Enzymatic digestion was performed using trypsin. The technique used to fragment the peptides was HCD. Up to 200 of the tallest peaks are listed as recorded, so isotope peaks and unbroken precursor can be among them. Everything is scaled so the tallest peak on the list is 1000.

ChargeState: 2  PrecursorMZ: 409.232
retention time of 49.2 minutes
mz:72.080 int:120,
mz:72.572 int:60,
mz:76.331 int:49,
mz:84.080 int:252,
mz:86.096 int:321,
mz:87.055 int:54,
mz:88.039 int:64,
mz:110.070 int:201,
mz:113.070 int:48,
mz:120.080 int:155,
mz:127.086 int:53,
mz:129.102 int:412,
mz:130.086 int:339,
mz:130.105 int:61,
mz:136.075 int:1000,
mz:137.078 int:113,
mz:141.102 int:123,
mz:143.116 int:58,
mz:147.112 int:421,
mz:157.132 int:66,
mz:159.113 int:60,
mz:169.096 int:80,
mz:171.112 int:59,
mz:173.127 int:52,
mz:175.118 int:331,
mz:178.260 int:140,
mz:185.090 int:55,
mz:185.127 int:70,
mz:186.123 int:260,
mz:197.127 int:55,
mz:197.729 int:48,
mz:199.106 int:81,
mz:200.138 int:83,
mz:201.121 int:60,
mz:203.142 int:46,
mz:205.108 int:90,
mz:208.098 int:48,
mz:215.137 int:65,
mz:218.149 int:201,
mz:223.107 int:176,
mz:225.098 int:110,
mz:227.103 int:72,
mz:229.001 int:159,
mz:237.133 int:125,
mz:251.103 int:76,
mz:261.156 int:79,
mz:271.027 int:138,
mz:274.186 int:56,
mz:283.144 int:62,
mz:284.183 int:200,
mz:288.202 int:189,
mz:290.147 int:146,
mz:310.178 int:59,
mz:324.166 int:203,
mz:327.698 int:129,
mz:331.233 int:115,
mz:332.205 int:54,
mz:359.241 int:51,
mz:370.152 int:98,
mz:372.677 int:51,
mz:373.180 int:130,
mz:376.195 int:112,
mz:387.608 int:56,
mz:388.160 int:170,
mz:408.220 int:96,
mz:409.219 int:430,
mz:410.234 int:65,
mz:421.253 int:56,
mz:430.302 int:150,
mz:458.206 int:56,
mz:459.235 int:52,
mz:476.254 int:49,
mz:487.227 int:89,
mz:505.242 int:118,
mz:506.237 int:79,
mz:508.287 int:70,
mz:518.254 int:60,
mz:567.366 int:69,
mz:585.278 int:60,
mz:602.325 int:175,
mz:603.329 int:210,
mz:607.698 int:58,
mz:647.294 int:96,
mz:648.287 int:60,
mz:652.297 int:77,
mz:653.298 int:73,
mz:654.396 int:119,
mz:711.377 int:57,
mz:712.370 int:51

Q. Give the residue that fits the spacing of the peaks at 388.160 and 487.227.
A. Gap of 99.067 observed, consistent with residue mass 99.068 for valine (V).

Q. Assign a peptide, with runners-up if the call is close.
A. YSHVIAK, probability 99%

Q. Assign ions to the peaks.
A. 147.112 [y1] | 218.149 [y2] | 331.233 [y3] | 430.302 [y4] | 567.366 [y5] | 284.183 [y5^2] | 654.396 [y6] | 327.698 [y6^2] | 251.103 [b2] | 388.160 [b3] | 487.227 [b4] | 129.102 [y1-18] | 130.086 [y1-17] | 200.138 [y2-18] | 201.121 [y2-17] | 370.152 [b3-18] | 223.107 [a2] | 459.235 [a4] | 324.166 [int(SHV)] | 421.253 [int(HVIA)] | 72.080 [imm(V)] | 84.080 [imm(K-17)] | 86.096 [imm(L/I)] | 110.070 [imm(H)] | 136.075 [imm(Y)] | 130.105 [y1-18 iso1] | 137.078 [imm(Y) iso1]

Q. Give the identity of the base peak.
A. The peak at m/z 136.075 is the ion imm(Y), which here means the immonium ion of tyrosine.

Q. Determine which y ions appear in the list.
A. y1, y2, y3, y4, y5 and y6.

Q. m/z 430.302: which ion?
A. You are looking at y4 at m/z 430.302, which corresponds to the last 4 residues (VIAK), charge 1+.